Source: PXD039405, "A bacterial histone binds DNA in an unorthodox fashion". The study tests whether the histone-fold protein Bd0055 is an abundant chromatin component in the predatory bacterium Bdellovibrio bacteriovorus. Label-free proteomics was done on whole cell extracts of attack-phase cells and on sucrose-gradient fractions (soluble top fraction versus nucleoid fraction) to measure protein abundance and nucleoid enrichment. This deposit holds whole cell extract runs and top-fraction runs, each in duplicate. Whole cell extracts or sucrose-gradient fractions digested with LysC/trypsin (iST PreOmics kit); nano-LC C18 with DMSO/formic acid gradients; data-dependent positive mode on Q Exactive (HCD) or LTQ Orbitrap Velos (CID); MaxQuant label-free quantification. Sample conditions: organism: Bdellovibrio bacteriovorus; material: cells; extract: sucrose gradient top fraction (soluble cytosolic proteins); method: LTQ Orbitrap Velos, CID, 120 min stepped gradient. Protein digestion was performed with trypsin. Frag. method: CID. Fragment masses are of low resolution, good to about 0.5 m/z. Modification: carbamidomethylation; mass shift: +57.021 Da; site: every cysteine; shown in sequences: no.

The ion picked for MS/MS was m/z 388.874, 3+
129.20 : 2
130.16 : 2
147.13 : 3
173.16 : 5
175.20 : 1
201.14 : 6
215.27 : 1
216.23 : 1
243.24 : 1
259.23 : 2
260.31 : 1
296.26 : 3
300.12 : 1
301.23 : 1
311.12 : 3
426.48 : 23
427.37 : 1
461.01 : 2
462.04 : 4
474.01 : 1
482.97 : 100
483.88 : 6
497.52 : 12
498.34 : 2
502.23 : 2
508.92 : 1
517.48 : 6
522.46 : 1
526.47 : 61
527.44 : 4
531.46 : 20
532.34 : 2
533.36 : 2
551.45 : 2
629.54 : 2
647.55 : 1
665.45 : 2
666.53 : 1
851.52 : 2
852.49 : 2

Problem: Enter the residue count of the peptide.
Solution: A total of 10 residues.

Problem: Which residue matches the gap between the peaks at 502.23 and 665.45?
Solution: The gap comes to 163.22. The residue that fits is tyrosine (Y), residue mass 163.06.

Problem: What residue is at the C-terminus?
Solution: Lysine [K].

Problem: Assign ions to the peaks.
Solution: [(482.97, "y8^2"), (526.47, "y9^2"), (426.48, "y7^2"), (201.14, "b2"), (517.48, "y9-H2O^2"), (173.16, "a2"), (147.13, "y1"), (296.26, "b3-H2O"), (851.52, "y7"), (665.45, "y5"), (502.23, "y4"), (666.53, "y5 iso1")]

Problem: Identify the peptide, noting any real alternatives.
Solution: LSLGEYAHFK (very strong)

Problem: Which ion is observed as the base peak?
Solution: m/z 482.97 is assigned as y8^2, that is, the last 8 residues (LGEYAHFK), charge 2+.